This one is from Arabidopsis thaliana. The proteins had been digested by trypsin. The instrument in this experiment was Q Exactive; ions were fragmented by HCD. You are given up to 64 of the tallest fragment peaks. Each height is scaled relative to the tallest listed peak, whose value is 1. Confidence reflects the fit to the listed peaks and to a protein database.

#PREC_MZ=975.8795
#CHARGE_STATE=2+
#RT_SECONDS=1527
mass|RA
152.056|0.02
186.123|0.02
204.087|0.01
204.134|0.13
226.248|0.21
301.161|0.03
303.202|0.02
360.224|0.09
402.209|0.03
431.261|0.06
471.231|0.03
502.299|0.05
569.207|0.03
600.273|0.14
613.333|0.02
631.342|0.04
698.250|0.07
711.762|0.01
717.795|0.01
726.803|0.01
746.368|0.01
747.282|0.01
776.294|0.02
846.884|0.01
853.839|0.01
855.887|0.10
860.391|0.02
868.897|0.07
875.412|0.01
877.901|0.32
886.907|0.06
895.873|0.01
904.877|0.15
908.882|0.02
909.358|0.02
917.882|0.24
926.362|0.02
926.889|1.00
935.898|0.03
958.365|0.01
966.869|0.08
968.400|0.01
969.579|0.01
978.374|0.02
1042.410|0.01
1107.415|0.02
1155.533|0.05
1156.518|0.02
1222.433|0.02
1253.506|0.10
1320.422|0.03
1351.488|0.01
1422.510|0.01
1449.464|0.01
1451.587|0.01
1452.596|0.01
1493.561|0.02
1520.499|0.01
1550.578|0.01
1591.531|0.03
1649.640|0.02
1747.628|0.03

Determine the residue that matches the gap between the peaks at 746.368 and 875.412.
The peaks are 129.044 apart, matching glutamate (E) with residue mass 129.043.

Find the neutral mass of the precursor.
By the relation M = (m/z − 1.00728) × 2, M is 1949.744 Da.

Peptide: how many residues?
18 residues.

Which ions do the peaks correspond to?
204.134 [y2 +GK] | 303.202 [y3 +V] | 360.224 [y4 +G] | 431.261 [y5 +A] | 502.299 [y6 +A] | 631.342 [y7 +E] | 746.368 [y8 +D] | 875.412 [y9 +E] | 1042.410 [y10 +S[+79.9663]] | 1253.506 [y12 +PN] | 301.161 [b3 +SGR] | 402.209 [b4 +T] | 569.207 [b5 +S[+79.9663]] | 698.250 [b6 +E] | 1320.422 [b11] | 1449.464 [b12 +E] | 1520.499 [b13 +A] | 1591.531 [b14 +A] | 1747.628 [b16 +GV] | 186.123 [y2-H2O] | 613.333 [y7-H2O] | 1155.533 [y12-H3PO4] | 471.231 [b5-H3PO4] | 600.273 [b6-H3PO4] | 978.374 [b9-H3PO4] | 1107.415 [b10-H3PO4] | 1222.433 [b11-H3PO4] | 1351.488 [b12-H3PO4] | 1422.510 [b13-H3PO4] | 711.762 [b13-H3PO4 2+] | 1493.561 [b14-H3PO4] | 747.282 [b14-H3PO4 2+] | 1550.578 [b15-H3PO4] | 1649.640 [b16-H3PO4] | 853.839 [b17-H3PO4 2+] | 926.889 [precursor-H3PO4 2+] | 966.869 [precursor-H2O 2+]

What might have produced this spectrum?
SGRTS[+79.9663]EPNS[+79.9663]EDEAAGVGK
P(correct): 0.95

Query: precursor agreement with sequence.
The m/z should be 975.8775 in theory, so the error is +2.0 ppm.